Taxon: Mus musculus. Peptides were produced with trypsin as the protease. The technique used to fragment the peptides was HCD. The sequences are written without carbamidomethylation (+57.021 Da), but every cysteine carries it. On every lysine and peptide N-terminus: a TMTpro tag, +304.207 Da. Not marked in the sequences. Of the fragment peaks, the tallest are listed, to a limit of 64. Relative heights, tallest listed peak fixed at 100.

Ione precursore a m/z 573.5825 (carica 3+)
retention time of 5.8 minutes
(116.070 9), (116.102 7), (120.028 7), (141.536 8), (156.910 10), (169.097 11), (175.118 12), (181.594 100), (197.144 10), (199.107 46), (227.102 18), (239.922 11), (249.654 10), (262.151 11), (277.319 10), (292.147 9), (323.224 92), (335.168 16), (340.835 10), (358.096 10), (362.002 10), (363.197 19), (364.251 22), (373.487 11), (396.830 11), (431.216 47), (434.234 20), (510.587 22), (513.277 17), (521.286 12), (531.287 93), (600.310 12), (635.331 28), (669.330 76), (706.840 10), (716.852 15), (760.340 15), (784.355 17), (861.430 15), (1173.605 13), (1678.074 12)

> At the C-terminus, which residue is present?
Arginine, written R.

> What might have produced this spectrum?
#1 PESQDCS[+79.9663]PATSR (99%)

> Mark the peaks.
531.287: y5
434.234: y4
363.197: y3
513.277: y5-H2O
760.340: y7-H3PO4
861.430: b5
175.118: y1
600.310: y6-H3PO4
262.151: y2

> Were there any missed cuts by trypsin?
None.